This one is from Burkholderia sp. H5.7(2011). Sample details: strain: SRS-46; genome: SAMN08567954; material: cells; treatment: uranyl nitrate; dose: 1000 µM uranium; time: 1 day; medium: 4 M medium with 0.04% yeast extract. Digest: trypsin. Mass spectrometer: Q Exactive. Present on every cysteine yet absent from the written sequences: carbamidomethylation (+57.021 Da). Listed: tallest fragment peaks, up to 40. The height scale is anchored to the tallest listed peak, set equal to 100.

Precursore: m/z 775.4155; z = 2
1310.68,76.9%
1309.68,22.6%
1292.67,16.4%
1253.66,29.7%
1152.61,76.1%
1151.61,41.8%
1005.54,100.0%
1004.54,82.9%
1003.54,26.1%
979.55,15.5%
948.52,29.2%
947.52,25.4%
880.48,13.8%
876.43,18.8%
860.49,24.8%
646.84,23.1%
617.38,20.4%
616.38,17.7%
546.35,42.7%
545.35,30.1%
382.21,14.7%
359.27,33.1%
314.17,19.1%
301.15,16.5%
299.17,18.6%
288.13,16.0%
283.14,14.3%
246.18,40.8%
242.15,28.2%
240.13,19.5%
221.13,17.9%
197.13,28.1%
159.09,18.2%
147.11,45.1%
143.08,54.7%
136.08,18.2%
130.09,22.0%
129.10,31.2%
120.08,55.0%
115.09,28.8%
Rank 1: AAVGTFGSGWAWLVK (99%)
Elemental formula: C75H108N18O18; Calculated monoisotopic mass: 1548.8089 Da; Error: +4.9 ppm; Share of listed intensity explained: 36%; Cleavages seen: 9 of 14; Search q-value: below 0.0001; Measured neutral mass: 1548.816 Da; Order not shown by the fragments: T5-F6, G7-W10
Peak annotations:
1310.68,76.9% none
1309.68,22.6% none
1292.67,16.4% none
1253.66,29.7% none
1152.61,76.1% none
1151.61,41.8% none
1005.54,100.0% none
1004.54,82.9% none
1003.54,26.1% y9
979.55,15.5% none
948.52,29.2% none
947.52,25.4% none
880.48,13.8% none
876.43,18.8% none
860.49,24.8% none
646.84,23.1% none
617.38,20.4% none
616.38,17.7% y5
546.35,42.7% none
545.35,30.1% y4
382.21,14.7% b5-H2O
359.27,33.1% y3
314.17,19.1% none
301.15,16.5% none
299.17,18.6% b4
288.13,16.0% none
283.14,14.3% none
246.18,40.8% y2
242.15,28.2% b3
240.13,19.5% none
221.13,17.9% none
197.13,28.1% none
159.09,18.2% Imm-W
147.11,45.1% y1
143.08,54.7% b2
136.08,18.2% none
130.09,22.0% y1-NH3
129.10,31.2% y1-H2O
120.08,55.0% Imm-F
115.09,28.8% a2